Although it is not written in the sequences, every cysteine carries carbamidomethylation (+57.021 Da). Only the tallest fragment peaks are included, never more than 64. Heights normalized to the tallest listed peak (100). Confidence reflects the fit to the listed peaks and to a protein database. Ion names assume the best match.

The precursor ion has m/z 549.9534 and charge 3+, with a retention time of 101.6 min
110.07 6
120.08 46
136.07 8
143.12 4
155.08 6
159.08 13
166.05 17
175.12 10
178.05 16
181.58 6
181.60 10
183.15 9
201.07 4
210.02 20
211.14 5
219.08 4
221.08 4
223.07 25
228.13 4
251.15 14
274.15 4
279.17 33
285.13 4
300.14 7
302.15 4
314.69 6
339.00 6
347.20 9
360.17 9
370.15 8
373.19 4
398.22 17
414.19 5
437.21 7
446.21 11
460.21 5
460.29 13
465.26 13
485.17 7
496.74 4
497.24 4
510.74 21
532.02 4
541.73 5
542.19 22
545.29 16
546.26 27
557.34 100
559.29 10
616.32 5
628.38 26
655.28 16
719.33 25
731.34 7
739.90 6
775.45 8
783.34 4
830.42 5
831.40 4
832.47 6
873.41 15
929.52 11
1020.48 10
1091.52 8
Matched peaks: no ion series assigned
Rank 1: unassigned
Observed mass: 1646.838 Da

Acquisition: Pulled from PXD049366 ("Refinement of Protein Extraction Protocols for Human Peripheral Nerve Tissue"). Sample from Homo sapiens. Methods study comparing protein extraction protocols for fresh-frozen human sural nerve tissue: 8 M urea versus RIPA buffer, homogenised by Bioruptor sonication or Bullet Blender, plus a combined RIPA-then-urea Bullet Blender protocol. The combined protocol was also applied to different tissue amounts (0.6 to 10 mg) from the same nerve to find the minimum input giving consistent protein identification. Sample details: material: sural nerve tissue, fresh frozen; extract: RIPA buffer then 8 M urea, Bullet Blender; dose: 600 µg tissue. Proteolysis was carried out with trypsin. Fragmentation by HCD; spectra measured on Orbitrap Eclipse.